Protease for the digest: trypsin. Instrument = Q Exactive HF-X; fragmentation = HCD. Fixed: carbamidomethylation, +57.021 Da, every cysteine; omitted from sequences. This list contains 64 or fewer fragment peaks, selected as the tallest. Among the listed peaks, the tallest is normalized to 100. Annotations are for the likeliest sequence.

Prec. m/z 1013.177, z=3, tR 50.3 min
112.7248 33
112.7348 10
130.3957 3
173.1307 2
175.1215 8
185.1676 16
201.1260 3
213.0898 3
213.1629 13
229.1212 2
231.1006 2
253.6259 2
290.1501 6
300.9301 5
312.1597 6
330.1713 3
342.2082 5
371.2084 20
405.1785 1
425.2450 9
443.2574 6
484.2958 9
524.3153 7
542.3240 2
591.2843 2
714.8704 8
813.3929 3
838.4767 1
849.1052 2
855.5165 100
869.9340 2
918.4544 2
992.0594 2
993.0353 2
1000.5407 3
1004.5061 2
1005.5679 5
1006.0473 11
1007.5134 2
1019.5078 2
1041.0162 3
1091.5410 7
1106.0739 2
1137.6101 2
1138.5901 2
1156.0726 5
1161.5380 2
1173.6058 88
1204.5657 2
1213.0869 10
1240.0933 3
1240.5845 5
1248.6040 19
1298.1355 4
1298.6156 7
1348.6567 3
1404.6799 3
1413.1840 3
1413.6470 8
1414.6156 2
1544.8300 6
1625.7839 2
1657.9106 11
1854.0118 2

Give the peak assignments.
y1 175.1215
y2 290.1501
y3 405.1785
y5 591.2843
y10 1161.5380
y14 1625.7839
y14++ 813.3929
y15++ 869.9340
y18++ 1041.0162
y19++ 1091.5410
y20++ 1156.0726
y21++ 1213.0869
y22++ 1248.6040
y23++ 1298.1355
y24++ 1348.6567
y25++ 1413.1840
b2 213.1629
b3 342.2082
b4 443.2574
b5 542.3240
y21-NH3++ 1204.5657
y22-NH3++ 1240.0933
y25-NH3++ 1404.6799
b4-H2O 425.2450
b5-H2O 524.3153
a2 185.1676
internal VET-H2O 312.1597
internal VET 330.1713
y22-NH3++ isotope 1240.5845

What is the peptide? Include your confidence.
LVETVANETNEVILVDHNEAQQSVDDR, 99%

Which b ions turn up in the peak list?
b2, b3, b4 and b5.

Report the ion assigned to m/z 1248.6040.
The peak at m/z 1248.6040 is the ion y22++, which here means the last 22 residues (ANETNEVILVDHNEAQQSVDDR), charge 2+.